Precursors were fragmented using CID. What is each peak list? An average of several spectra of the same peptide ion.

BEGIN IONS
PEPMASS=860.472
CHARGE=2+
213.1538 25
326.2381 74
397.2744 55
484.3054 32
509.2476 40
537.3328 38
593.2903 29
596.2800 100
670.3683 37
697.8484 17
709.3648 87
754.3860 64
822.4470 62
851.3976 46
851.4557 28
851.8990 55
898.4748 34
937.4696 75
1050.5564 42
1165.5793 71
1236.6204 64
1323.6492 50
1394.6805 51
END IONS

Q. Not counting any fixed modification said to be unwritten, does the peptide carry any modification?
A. No.

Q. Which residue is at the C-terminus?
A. Lysine (K).

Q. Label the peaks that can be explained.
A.
| m/z | ion |
|---|---|
| 213.15 | b2 |
| 326.24 | b3 |
| 397.27 | b4 |
| 484.31 | b5 |
| 509.25 | y5 |
| 537.33 | b6-H2O |
| 596.28 | y6 |
| 670.37 | b7 |
| 697.85 | y14++ |
| 709.36 | y7 |
| 754.39 | y15++ |
| 822.45 | y8 |
| 851.46 | prec-H2O++ |
| 898.47 | b9 |
| 937.47 | y9 |
| 1050.56 | y10 |
| 1165.58 | y11 |
| 1236.62 | y12 |
| 1323.65 | y13 |
| 1394.68 | y14 |

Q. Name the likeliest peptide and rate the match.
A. VLIASADLDILSSSSTK
Chance of being right: 99%
Could also be: nothing close

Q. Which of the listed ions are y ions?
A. y5, y6, y7, y8, y9, y10, y11, y12, y13, y14 and y15.

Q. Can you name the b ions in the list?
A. b2, b3, b4, b5, b7 and b9.

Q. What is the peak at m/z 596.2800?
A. Peak m/z 596.2800 -> y6: the last 6 residues (SSSSTK), charge 1+.